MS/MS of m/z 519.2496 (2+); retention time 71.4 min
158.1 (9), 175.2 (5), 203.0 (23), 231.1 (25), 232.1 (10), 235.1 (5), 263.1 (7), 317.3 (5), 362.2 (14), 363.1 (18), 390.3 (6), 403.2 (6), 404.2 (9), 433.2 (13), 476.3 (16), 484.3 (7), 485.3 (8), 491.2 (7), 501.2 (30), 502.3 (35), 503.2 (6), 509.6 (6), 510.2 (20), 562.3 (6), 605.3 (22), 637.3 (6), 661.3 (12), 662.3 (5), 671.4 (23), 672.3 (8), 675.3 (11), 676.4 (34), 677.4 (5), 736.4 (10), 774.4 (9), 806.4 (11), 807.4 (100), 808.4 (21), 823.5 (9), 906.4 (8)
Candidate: MVMAELMGR
Est. probability: 99%
PTMs: none; Precursor mass error: -2.1 ppm; Backbone bonds with an ion: 8 of 8; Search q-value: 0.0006; From protein: Pyruvate dehydrogenase E1 component subunit alpha (pdhA, Q1D8Y8); Species: Myxococcus xanthus; Precursor neutral mass: 1036.485 Da; Peptide ends: one end was not made by the enzyme; Residues the ladder does not order: none
Fragment matches:
807.4 → y7
676.4 → y6
231.1 → b2
203.0 → a2
605.3 → y5
808.4 → y7 13C
510.2 → parent-18^2
363.1 → y3
476.3 → y4
362.2 → b3
433.2 → b4
806.4 → b7
675.3 → b6
404.2 → y7^2
158.1 → y1-17
906.4 → y8
562.3 → b5
677.4 → y6 13C
175.2 → y1

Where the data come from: Organism: Myxococcus xanthus DK 1622. Sample details: strain: DK1622; material: colony cells from interaction zone; medium: CTT agar (1.5%); pairing: wild type with wild type (non-boundary); genotype: wild type. The protease used was trypsin. Acquisition: CID on LTQ Orbitrap Velos. The fragment scans are low resolution (about ±0.5 m/z).